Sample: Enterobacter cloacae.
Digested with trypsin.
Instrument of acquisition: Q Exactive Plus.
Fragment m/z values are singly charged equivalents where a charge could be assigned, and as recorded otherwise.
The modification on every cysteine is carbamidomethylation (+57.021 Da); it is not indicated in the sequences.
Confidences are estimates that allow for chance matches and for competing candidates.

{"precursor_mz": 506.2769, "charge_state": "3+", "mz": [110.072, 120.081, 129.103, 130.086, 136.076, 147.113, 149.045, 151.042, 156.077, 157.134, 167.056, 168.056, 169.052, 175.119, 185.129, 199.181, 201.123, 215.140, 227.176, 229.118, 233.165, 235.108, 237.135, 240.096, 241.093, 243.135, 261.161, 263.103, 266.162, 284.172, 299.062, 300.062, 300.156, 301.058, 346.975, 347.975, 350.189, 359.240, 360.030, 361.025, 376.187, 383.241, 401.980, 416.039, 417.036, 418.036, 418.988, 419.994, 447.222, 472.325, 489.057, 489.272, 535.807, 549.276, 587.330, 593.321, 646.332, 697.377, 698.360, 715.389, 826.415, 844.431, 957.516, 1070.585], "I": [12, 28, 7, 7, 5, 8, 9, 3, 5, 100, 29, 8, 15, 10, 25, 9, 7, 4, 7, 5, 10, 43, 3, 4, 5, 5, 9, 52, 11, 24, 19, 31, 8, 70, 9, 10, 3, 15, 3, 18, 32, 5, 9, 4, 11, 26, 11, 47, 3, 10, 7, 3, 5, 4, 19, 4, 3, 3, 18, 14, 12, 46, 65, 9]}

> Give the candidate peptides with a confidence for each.
1) ALDFLLEQGFVHK (confident)

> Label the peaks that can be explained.
a2 = 157.13, y8 = 957.52, y7 = 844.43, internal LDF = 376.19, immonium F = 120.08, b2 = 185.13, y2 = 284.17, y5 = 587.33, y6-NH3 = 698.36, y6 = 715.39, immonium H = 110.07, y7-H2O = 826.42, y2-H2O = 266.16, b3 = 300.16, y1 = 147.11, y1-H2O = 129.10, y1-NH3 = 130.09, y9^2 = 535.81, y3 = 383.24, internal LDFL = 489.27, b4 = 447.22